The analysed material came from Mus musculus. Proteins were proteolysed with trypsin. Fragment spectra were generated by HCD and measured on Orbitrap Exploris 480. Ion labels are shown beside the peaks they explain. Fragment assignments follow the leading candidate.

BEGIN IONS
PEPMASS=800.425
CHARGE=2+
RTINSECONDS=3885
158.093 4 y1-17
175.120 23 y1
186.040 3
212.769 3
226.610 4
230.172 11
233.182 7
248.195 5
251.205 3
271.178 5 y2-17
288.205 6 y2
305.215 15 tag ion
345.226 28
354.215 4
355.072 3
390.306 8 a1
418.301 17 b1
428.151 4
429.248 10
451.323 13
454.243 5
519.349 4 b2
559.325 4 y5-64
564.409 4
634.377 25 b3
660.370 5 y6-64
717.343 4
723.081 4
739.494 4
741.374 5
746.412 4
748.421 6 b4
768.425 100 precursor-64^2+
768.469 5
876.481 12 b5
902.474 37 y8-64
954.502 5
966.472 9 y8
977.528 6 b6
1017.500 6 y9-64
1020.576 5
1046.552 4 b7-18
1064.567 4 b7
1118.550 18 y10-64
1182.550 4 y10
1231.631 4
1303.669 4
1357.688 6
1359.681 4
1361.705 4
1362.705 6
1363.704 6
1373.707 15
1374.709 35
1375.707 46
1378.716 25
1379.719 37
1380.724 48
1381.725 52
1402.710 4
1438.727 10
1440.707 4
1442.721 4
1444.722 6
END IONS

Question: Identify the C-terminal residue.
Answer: Arginine, i.e. R.

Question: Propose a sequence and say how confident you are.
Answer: (+304.21)-LTDNQTSTM(+15.99)IR
Assignment confidence: 99%

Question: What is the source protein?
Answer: Protein argonaute-2 (Ago2, Q8CJG0), residues 357 to 367.

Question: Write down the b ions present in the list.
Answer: b1, b2, b3, b4, b5, b6 and b7.

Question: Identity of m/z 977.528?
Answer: m/z 977.528: b6, the first 6 residues (LTDNQT), charge 1+.

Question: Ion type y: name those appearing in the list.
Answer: y1, y2, y8 and y10.